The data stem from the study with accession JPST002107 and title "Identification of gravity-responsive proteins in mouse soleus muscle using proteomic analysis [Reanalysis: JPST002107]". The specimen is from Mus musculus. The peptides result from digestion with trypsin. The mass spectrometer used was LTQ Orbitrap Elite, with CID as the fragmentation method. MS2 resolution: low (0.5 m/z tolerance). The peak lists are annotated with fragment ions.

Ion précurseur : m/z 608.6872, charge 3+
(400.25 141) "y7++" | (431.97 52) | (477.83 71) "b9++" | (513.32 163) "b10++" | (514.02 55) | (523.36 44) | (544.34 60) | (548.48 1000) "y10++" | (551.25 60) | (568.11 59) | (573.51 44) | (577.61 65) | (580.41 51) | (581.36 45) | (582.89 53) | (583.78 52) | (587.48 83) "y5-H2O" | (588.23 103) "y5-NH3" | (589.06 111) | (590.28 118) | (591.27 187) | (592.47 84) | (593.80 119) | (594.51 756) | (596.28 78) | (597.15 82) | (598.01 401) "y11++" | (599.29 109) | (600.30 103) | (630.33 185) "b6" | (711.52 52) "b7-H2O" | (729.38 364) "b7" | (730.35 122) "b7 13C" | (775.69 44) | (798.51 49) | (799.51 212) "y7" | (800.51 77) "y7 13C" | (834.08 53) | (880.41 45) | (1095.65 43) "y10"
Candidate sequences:
* PSVFAQVPQAPPVLVFK, 60%